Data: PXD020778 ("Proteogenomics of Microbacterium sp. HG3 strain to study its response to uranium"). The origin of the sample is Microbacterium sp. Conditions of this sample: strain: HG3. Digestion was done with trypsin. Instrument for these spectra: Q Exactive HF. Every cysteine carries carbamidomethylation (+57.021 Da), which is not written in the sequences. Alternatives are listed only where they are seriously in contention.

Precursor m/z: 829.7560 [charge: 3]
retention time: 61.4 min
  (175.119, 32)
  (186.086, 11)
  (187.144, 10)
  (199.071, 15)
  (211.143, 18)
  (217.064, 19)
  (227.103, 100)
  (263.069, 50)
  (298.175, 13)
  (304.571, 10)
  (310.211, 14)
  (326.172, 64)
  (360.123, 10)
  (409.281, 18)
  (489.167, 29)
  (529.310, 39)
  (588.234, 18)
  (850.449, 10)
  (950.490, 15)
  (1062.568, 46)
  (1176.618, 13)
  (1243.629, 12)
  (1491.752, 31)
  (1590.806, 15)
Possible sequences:
  M(+15.99)DPEVPLVVSEVNPHAIDERPK, highly likely, 90%
Chemical formula: C108H175N29O36S | Calculated monoisotopic mass: 2486.2475 Da | Matched intensity: 79% | Measured neutral mass: 2486.246 Da | Residues the ladder does not order: M1-D2, P6-V8, S10-V12, P14-D18, E19-K22
Peaks accounted for: y4 at 529.310 | y9 at 1062.568 | y10 at 1176.618 | y13 at 1491.752 | y14 at 1590.806 | b2 at 263.069 | b3 at 360.123 | b4 at 489.167 | b5 at 588.234 | b2-CH4SO at 199.071 | internal PL at 211.143 | internal PE at 227.103 | internal VPL at 310.211 | internal PEV at 326.172 | internal VPLV at 409.281